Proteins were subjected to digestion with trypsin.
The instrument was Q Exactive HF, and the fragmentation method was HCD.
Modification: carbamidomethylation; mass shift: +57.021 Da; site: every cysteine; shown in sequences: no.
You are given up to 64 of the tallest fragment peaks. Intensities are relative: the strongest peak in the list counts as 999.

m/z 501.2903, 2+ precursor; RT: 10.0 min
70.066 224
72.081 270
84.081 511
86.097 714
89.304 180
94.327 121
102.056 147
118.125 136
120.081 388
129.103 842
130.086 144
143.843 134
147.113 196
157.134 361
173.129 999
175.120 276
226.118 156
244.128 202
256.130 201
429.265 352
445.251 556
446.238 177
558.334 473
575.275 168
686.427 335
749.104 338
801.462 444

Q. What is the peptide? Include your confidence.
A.
1. TVDKIGVNR | 99%

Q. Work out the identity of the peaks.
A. 175.120 y1, 445.251 y4, 558.334 y5, 686.427 y6, 801.462 y7, 173.129 a2, 244.128 internal DK, 72.081 Imm-V, 84.081 Imm-K-NH3, 86.097 Imm-L/I

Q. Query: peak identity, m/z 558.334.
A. The peak at m/z 558.334 is y5: the last 5 residues (IGVNR), charge 1+.

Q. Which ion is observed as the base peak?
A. It is a2 at m/z 173.129: the first 2 residues (TV), charge 1+, minus CO.

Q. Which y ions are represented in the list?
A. y1, y4, y5, y6 and y7.